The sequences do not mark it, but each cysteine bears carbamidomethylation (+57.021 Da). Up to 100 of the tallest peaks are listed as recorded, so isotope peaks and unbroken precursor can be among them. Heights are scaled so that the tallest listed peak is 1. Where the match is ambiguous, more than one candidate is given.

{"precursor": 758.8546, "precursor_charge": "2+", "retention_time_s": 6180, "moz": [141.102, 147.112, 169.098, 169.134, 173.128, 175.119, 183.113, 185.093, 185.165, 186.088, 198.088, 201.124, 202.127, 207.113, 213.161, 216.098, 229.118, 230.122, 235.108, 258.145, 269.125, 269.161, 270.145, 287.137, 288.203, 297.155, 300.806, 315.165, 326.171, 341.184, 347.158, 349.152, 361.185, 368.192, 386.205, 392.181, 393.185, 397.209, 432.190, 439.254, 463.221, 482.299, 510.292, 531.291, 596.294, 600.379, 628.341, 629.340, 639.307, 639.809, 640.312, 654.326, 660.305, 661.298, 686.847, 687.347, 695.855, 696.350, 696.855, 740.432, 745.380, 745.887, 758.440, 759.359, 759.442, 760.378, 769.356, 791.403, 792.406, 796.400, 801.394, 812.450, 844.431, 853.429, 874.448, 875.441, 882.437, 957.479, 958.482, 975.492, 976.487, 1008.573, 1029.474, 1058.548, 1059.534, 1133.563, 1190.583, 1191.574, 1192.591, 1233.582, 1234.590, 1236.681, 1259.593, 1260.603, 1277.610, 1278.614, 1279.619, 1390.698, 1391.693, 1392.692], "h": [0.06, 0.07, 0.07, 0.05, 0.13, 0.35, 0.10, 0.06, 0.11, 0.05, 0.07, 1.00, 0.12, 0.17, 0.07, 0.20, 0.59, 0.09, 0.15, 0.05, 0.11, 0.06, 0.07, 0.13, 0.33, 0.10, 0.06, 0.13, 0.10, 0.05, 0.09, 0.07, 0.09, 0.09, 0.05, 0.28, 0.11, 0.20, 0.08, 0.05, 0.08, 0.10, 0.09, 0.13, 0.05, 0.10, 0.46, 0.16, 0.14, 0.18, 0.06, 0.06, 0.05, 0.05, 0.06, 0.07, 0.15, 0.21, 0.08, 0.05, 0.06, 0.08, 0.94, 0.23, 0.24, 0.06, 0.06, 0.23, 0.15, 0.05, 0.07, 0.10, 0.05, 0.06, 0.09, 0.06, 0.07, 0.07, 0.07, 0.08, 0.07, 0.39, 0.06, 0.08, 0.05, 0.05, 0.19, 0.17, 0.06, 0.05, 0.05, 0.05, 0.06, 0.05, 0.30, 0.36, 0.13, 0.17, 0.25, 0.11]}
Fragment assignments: 147.112 y1+ | 654.326 y6+ | 769.356 y7+ | 882.437 y8+ | 1029.474 y9+
Putative peptide: ETSGLM[Oxidation]LDVGGYMK
Confidence: 0.90
Alternative assignments: none
Monoisotopic mass: 1515.6949 Da; Mass error: -0.2 ppm; Matched intensity: 2%; Bonds covered: 5 of 13; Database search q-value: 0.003; Precursor neutral mass: 1515.695 Da
Probable co-eluting peptide: APLDIPVPDPVKEK (2+, m/z 759.43): 169.098 b2+ | 397.209 b4+ | 510.292 b5+ | 812.450 y7+ | 1008.573 y9+ | 1236.681 y11+

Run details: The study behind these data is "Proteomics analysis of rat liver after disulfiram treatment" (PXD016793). The biological material was derived from Rattus norvegicus. Sample details: strain: Sprague-Dawley; material: liver; treatment: disulfiram; dose: 100 mg/kg body weight; medium: standard diet; time: 12 weeks. Protease used: trypsin. The measurements used Q Exactive as the mass spectrometer and HCD for fragmentation.